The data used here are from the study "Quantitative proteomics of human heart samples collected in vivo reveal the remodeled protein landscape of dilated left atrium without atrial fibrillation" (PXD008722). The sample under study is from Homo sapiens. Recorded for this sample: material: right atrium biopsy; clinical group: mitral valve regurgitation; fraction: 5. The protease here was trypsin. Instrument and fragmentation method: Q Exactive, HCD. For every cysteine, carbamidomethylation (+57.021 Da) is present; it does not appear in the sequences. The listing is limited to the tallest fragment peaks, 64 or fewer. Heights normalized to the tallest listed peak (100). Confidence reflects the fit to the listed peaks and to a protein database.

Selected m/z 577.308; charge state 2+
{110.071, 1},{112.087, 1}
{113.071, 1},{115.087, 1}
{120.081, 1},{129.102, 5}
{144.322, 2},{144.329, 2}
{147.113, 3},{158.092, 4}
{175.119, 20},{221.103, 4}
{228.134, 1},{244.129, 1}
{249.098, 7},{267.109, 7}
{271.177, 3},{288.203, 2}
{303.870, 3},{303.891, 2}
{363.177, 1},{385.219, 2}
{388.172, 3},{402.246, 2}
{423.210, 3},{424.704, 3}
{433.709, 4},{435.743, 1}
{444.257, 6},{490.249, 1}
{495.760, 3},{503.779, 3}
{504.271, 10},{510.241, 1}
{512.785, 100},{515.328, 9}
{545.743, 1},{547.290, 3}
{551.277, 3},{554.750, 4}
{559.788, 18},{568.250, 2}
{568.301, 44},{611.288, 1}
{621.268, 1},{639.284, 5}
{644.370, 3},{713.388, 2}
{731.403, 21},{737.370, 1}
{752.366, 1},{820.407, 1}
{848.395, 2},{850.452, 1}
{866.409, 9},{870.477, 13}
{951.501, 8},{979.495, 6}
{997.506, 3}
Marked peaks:
- y1 +R, 175.119
- y2 +L, 288.203
- y3 +N, 402.246
- y4 +L, 515.328
- y5 +E, 644.370
- y6 +S, 731.403
- y7^2 +R, 444.257
- y8^2 +H, 512.785
- b2 +EH, 267.109
- b3 +R, 423.210
- b4 +S, 510.241
- b5 +E, 639.284
- b6 +L, 752.366
- b7 +N, 866.409
- b7^2, 433.709
- b8 +L, 979.495
- b8^2, 490.249
- y1-17, 158.092
- y2-17, 271.177
- y3-17, 385.219
- y6-18, 713.388
- y7-17, 870.477
- y7-17^2, 435.743
- y8-18^2, 503.779
- y8-17^2, 504.271
- b2-18, 249.098
- b5-18, 621.268
- b7-18, 848.395
- b7-18^2, 424.704
- a5, 611.288
- a8, 951.501
- precursor-18^2, 568.301
- internal LN, 228.134
- immonium H, 110.071
- immonium R-17, 112.087
Suggested sequence: EHRSELNLR
Confidence: secure
Mods: none; Formula: C47H80N18O16; Theoretical neutral mass: 1152.6000 Da; Intensity explained: 81%; Cleavages seen: 8 of 8; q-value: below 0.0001; Source protein: Glucose-6-phosphate isomerase (GPI, P06744); Taxon: Homo sapiens